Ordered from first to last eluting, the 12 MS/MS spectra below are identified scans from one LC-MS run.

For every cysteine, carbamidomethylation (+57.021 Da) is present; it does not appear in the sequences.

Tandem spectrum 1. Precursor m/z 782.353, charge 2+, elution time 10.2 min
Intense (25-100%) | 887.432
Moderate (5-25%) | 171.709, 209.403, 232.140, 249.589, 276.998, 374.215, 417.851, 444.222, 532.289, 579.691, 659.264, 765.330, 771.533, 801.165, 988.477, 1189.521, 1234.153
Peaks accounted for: 232.140 is y2 +GR, 374.215 is y4 +AA, 532.289 is y6 +SA, 887.432 is y10, 444.222 is y10++, 988.477 is y11 +T, 659.264 is b7-H2O
Interpretation: EASSSNTPGNSSAAAGR - high
Elemental formula: C59H98N22O28; Monoisotopic mass: 1562.6921 Da

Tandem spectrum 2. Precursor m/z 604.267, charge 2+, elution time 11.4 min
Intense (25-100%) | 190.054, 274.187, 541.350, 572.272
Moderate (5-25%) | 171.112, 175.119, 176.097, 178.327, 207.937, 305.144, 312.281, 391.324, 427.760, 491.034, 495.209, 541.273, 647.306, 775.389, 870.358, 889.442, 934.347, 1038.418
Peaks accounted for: 175.119 is y1 +R, 274.187 is y2 +V, 647.306 is y5 +EED, 775.389 is y6 +K, 889.442 is y7 +N, 190.054 is b1 +[Acetyl]-M[Oxidation], 934.347 is b7, 572.272 is precursor-CH4SO++
Interpretation: [Acetyl]-M[Oxidation]ENKEEDVR - very high
Elemental formula: C47H78N14O21S; Monoisotopic mass: 1206.5187 Da

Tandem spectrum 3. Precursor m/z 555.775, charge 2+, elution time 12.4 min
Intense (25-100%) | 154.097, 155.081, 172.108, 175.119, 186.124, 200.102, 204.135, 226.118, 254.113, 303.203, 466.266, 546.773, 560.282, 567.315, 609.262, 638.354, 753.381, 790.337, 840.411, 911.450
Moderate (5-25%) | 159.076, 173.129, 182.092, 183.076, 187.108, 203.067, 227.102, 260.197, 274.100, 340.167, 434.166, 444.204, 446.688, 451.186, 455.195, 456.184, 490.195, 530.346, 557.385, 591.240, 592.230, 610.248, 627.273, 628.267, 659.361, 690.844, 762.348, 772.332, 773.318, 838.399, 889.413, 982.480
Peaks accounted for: 204.135 is y2 +GK, 303.203 is y3 +V, 466.266 is y4 +Y, 567.315 is y5 +T, 638.354 is y6 +A, 753.381 is y7 +D, 840.411 is y8 +S, 911.450 is y9 +A, 982.480 is y10 +A, 200.102 is b2 +QA, 186.124 is y2-H2O, 187.108 is y2-NH3, 182.092 is b2-H2O, 183.076 is b2-NH3, 254.113 is b3-NH3, 340.167 is b4-H2O, 455.195 is b5-H2O, 627.273 is b7-H2O, 790.337 is b8-H2O, 889.413 is b9-H2O, 172.108 is a2, 546.773 is precursor-H2O++, 159.076 is int. AS, 203.067 is int. SD, 451.186 is int. DATY
Interpretation: QAASDATYVGK - very high
Elemental formula: C47H75N13O18; Monoisotopic mass: 1109.5353 Da

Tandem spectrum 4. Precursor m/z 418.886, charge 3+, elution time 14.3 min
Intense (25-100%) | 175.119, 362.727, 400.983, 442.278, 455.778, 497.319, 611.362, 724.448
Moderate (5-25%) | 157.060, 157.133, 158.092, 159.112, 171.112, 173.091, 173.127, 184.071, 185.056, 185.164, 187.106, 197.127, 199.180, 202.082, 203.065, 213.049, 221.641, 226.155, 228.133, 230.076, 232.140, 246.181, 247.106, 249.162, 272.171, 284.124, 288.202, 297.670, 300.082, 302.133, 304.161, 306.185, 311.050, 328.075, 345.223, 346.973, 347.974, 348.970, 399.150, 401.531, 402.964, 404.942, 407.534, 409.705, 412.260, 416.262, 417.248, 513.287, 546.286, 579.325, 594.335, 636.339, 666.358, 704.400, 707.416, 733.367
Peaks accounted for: 175.119 is y1 +R, 272.171 is y2 +P, 497.319 is y4 +PK, 249.162 is y4++, 611.362 is y5 +N, 306.185 is y5++, 724.448 is y6 +I, 362.727 is y6++, 412.260 is y7++ +V, 455.778 is y8++ +S, 513.287 is y9++ +D, 230.076 is b2 +ND, 158.092 is y1-NH3, 594.335 is y5-NH3, 297.670 is y5-NH3++, 707.416 is y6-NH3, 213.049 is b2-NH3, 328.075 is b3-NH3, 202.082 is a2, 159.112 is int. SV-CO, 185.056 is int. DS-H2O, 187.106 is int. SV, 203.065 is int. DS, 226.155 is int. PK, 228.133 is int. IN, 284.124 is int. DSV-H2O, 302.133 is int. DSV
Interpretation: NDDSVINPKPR - very high
Elemental formula: C52H87N17O19; Monoisotopic mass: 1253.6364 Da

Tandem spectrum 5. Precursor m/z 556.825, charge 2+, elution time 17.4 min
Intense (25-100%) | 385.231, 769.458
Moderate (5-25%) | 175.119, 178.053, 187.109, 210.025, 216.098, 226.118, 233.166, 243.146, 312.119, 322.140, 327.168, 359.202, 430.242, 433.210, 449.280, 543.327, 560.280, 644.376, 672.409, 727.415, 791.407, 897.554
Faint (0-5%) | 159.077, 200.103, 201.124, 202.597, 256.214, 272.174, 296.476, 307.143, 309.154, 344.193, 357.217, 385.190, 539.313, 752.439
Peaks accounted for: 175.119 is y1 +R, 672.409 is y6, 769.458 is y7 +P, 385.231 is y7++, 897.554 is y8 +K, 449.280 is y8++, 216.098 is b2 +TN, 344.193 is b3 +K, 752.439 is y7-NH3, 327.168 is b3-NH3, 201.124 is int. LS, 243.146 is int. NK
Interpretation: TNKPPLSLSR - high
Elemental formula: C48H85N15O15; Monoisotopic mass: 1111.6350 Da

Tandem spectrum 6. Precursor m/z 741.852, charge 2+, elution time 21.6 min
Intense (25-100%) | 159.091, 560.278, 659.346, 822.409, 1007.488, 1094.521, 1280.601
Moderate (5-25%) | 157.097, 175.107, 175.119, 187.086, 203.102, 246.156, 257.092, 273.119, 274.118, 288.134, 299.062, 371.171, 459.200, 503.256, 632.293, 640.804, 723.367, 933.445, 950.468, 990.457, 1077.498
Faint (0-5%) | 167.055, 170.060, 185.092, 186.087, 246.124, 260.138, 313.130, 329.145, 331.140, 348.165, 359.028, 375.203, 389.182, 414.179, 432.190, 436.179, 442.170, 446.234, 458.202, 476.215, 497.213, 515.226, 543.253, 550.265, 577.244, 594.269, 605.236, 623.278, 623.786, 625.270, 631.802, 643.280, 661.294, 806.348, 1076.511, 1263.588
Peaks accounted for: 175.119 is y1 +R, 822.409 is y8, 950.468 is y10 +AG, 1007.488 is y11 +G, 476.215 is b5, 661.294 is b8 +GAG, 933.445 is y10-NH3, 990.457 is y11-NH3, 458.202 is b5-H2O, 515.226 is b6-H2O, 643.280 is b8-H2O, 186.087 is int. GAG, 375.203 is int. AGVF, 389.182 is int. PYGA
Interpretation: GGTPYGAGVFAGDGTR - high
Elemental formula: C64H95N19O22; Monoisotopic mass: 1481.6899 Da

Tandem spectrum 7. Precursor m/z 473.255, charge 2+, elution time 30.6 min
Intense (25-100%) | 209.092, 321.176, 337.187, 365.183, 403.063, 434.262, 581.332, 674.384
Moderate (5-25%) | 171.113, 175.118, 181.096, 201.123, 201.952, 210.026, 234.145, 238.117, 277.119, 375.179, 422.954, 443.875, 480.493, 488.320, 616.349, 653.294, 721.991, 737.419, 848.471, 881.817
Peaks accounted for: 234.145 is y2 +SK, 321.176 is y3 +S, 434.262 is y4 +L, 581.332 is y5 +F, 737.419 is y7 +GV, 209.092 is b2 +[Gln->pyro-Glu]-QP, 365.183 is b4 +GV, 181.096 is a2, 238.117 is a3, 337.187 is a4, 201.123 is int. LS
Interpretation: [Gln->pyro-Glu]-QPGVFLSSK - very high
Elemental formula: C44H68N10O13; Monoisotopic mass: 944.4967 Da

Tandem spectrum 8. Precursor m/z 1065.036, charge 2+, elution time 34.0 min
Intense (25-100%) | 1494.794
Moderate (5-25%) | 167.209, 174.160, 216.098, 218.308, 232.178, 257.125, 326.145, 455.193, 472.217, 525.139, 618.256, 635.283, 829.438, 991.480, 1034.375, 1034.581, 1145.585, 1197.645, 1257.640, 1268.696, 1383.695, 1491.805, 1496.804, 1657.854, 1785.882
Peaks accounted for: 1034.581 is y9, 1197.645 is y10 +Y, 1268.696 is y11 +A, 1494.794 is y13 +PE, 1657.854 is y14 +Y, 829.438 is y14++, 1785.882 is y15 +Q, 216.098 is b2 +NT, 472.217 is b4 +QQ, 635.283 is b5 +Y, 326.145 is b3-H2O, 455.193 is b4-NH3, 618.256 is b5-NH3, 257.125 is int. QQ
Interpretation: NTQQYPEAYTYNGIVIVR - high
Elemental formula: C96H145N25O30; Monoisotopic mass: 2128.0589 Da

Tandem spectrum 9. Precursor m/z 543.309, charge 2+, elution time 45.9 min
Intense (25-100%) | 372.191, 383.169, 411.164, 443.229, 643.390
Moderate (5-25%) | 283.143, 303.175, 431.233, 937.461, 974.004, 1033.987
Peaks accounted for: 303.175 is y3 +GAR, 431.233 is y4 +Q, 643.390 is y6 +VL, 372.191 is b3 +[Gln->pyro-Glu]-QLF, 443.229 is b4 +A
Interpretation: [Gln->pyro-Glu]-QLFAVLQGAR - high
Elemental formula: C50H80N14O13; Monoisotopic mass: 1084.6029 Da

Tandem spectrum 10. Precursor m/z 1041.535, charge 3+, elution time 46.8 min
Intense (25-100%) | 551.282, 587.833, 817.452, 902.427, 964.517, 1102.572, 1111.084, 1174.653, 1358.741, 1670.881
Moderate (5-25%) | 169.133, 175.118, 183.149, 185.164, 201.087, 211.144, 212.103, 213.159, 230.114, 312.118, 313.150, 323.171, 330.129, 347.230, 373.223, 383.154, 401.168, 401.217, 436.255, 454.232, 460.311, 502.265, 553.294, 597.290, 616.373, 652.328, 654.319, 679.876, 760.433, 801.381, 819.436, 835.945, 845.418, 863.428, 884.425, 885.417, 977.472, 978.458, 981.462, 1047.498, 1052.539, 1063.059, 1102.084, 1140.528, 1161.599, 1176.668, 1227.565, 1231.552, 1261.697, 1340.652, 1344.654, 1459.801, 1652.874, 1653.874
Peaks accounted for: 175.118 is y1 +R, 616.373 is y6, 760.433 is y8 +GS, 817.452 is y9 +G, 964.517 is y10 +F, 1174.653 is y12 +PI, 587.833 is y12++, 1261.697 is y13 +S, 1358.741 is y14 +P, 679.876 is y14++, 1459.801 is y15 +T, 1670.881 is y17 +PN, 835.945 is y17++, 1111.084 is y22++, 1161.599 is y23++ +T, 201.087 is b2 +EA, 330.129 is b3 +E, 401.168 is b4 +A, 597.290 is b6 +PV, 654.319 is b7 +G, 801.381 is b8 +F, 902.427 is b9 +T, 1652.874 is y17-H2O, 1653.874 is y17-NH3, 1102.084 is y22-H2O++, 1102.572 is y22-NH3++, 312.118 is b3-H2O, 383.154 is b4-H2O, 884.425 is b9-H2O, 981.462 is b10-H2O, 183.149 is int. PI-CO, 211.144 is int. PI, 212.103 is int. PN, 313.150 is int. PNT, 323.171 is int. PPQ, 401.217 is int. PVGF, 436.255 is int. PPQL, 454.232 is int. PQLD, 502.265 is int. PVGFT, 551.282 is int. PPQLD
Interpretation: EAEAPVGFTPPQLDPNTPSPIFGGSTGGLLR - very high
Elemental formula: C140H216N36O45; Monoisotopic mass: 3121.5720 Da

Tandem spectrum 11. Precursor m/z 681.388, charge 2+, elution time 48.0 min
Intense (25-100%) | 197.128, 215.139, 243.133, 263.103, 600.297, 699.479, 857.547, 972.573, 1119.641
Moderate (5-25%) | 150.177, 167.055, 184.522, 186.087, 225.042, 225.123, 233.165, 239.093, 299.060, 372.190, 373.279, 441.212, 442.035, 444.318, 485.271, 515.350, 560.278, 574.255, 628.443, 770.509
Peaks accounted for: 373.279 is y3 +LLK, 444.318 is y4 +A, 515.350 is y5 +A, 628.443 is y6 +L, 699.479 is y7 +A, 770.509 is y8 +A, 857.547 is y9 +S, 972.573 is y10 +D, 1119.641 is y11 +F, 243.133 is b2 +EL, 225.123 is b2-H2O, 372.190 is b3-H2O, 574.255 is b5-H2O, 215.139 is a2, 263.103 is int. FD
Interpretation: ELFDSAALAALLK - very high
Elemental formula: C63H104N14O19; Monoisotopic mass: 1360.7602 Da

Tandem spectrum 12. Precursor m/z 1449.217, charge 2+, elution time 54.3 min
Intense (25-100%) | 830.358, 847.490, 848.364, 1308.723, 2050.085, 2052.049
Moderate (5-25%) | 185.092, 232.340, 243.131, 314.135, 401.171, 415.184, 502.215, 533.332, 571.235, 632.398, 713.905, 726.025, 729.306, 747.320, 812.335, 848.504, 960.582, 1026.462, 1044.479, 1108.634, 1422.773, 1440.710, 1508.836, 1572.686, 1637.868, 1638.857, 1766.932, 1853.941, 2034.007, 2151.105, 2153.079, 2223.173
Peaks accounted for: 533.332 is y5, 632.398 is y6 +V, 847.490 is y8 +SQ, 960.582 is y9 +I, 1308.723 is y12 +SNF, 1508.836 is y14 +SI, 1637.868 is y15 +E, 1766.932 is y16 +E, 1853.941 is y17 +S, 2050.085 is y19 +PV, 2151.105 is y20 +T, 185.092 is b2 +SP, 401.171 is b4 +SE, 502.215 is b5 +T, 747.320 is b8 +SSA, 848.364 is b9 +T, 1044.479 is b11 +PV, 571.235 is b6-H2O, 729.306 is b8-H2O, 830.358 is b9-H2O, 1026.462 is b11-H2O, 1440.710 is precursor-NH3++, 314.135 is int. PSE, 415.184 is int. PSET, 1638.857 is y15 13C
Interpretation: SPSETSSATPVSEESISNFISQVSSLVK - very high
Elemental formula: C123H201N31O49; Monoisotopic mass: 2896.4189 Da

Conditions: Taxonomy: Nicotiana benthamiana. Sample conditions: material: leaf; treatment: biotin labelling; time: 30 min; extract: streptavidin enrichment of biotinylated proteins. The proteins had been digested by trypsin. Precursors were fragmented using HCD; instrument: Q Exactive.